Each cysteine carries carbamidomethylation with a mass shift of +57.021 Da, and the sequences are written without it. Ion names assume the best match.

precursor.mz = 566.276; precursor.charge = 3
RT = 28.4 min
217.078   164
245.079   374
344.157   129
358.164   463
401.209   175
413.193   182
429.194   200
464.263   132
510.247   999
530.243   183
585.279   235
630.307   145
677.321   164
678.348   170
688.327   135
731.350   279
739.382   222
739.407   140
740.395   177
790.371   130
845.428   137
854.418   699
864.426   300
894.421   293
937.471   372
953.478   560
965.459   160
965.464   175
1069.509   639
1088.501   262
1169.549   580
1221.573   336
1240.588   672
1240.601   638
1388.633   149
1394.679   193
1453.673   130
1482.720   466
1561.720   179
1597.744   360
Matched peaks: y3 +HAW (413.193), y4 +P (510.247), y6 +KT (739.382), y7 +D (854.418), y8 +V (953.478), y10 +TD (1169.549), y10(2+) (585.279), y11 +A (1240.601), y13 +EI (1482.720), y14 +D (1597.744), y14-H2O(2+) (790.371), b10-NH3 (1069.509), DEIA internal (429.194), KTPH internal (464.263)
ID: VDEIATDVDKTPHAW
ID confidence: 99%
Alternative assignments: nothing close
PTMs: none
Formula: C75H113N19O26
Explained intensity: 50%
Bond coverage: 9 of 14
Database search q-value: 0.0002
From protein: Aspartate carbamoyltransferase catalytic subunit (pyrB, P0A788)
Position in protein: 271-285
Peptide ends: one end was not made by the enzyme
Residues the ladder does not order: E3-I4, T6-D7, K10-T11, H13-W15

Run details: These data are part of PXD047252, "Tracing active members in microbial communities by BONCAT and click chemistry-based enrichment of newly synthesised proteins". Species listed for the study: Saccharomyces cerevisiae and Escherichia coli str. K-12 substr. W3110. The study develops a workflow to enrich newly synthesised proteins labelled by BONCAT (azidohomoalanine) using click chemistry and streptavidin affinity capture for metaproteomics. It was tested on a mixture of AHA-labelled E. coli shifted from glucose to lactose and unlabelled yeast. It was then applied to a laboratory biogas reactor community shifted from glucose to ethanol. Ball-mill lysis, acetone or methanol/chloroform protein extraction, click-chemistry biotin tagging, enrichment on amino acid-blocked streptavidin beads with DTT elution, FASP tryptic digestion; nanoLC timsTOF Pro in PASEF mode. The sample: extract: newly synthesised protein eluate (amino acid-blocked streptavidin beads). Proteins were proteolysed with trypsin. The peptides were measured on Bruker Daltonics timsTOF series.